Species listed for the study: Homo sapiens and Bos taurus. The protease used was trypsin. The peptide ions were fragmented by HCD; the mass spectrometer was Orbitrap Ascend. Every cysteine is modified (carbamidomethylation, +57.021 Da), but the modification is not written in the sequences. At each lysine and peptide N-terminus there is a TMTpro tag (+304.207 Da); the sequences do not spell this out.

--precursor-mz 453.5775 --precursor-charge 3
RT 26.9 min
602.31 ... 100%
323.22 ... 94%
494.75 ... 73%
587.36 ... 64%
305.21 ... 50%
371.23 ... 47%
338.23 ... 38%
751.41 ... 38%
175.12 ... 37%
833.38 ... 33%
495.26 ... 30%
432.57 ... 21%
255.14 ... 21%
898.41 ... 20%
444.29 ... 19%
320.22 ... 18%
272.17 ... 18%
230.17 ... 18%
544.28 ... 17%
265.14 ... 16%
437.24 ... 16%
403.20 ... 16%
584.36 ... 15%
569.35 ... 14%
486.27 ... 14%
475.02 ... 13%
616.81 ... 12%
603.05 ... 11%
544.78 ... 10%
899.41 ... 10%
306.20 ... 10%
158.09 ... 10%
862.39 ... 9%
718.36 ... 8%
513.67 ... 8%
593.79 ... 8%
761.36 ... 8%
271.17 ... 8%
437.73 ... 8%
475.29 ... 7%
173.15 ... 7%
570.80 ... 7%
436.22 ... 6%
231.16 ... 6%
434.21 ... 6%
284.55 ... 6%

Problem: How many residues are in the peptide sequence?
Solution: 9 residues.

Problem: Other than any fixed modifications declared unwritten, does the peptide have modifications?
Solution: No, none.

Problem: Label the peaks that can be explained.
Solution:
158.09 → y1-17
175.12 → y1
231.16 → b1(2+)
255.14 → y2-17
271.17 → b2-17(2+)
272.17 → y2
305.21 → tag ion
306.20 → b3-18(2+)
371.23 → y3
437.24 → b5(2+)
486.27 → y4
494.75 → b6(2+)
544.28 → b7(2+)
898.41 → y8

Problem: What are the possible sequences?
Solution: RPAEDDVPR, probability 99%

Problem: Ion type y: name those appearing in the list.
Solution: y1, y2, y3, y4 and y8.

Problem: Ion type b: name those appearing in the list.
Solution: b1, b5, b6 and b7.

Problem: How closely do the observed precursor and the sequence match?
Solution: Calculated m/z: 453.5831; error: -12.3 ppm.